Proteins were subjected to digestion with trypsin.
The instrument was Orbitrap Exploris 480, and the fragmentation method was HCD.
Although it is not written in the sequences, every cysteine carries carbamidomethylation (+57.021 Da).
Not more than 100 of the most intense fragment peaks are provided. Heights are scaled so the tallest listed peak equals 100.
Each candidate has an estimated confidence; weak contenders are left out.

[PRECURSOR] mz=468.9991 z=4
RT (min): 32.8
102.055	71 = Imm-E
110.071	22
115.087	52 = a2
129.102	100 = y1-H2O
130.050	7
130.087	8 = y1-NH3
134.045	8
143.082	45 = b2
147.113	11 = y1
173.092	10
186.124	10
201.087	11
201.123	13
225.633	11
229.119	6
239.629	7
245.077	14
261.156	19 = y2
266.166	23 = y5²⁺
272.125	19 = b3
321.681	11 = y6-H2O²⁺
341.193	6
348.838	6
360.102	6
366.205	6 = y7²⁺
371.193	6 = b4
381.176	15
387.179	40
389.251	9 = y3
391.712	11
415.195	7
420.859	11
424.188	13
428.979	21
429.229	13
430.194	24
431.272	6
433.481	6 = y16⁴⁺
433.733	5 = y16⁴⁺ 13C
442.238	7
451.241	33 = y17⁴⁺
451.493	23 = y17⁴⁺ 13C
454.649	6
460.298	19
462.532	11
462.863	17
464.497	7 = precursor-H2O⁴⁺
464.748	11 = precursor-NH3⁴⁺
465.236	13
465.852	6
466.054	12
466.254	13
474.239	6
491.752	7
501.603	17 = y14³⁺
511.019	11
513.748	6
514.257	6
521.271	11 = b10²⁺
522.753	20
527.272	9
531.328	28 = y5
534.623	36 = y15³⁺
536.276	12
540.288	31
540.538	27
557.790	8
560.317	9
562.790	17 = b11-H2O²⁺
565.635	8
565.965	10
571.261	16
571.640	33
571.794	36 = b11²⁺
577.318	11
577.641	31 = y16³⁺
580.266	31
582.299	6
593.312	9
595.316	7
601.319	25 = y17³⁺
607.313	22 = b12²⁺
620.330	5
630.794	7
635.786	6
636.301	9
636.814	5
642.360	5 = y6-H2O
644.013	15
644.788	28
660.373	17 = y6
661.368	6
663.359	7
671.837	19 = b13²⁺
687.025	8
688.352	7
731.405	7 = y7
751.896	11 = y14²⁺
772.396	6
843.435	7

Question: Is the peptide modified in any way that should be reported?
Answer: No, none.

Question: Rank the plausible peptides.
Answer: AAEVKDRAAETAEAAKNK
Conf.: firm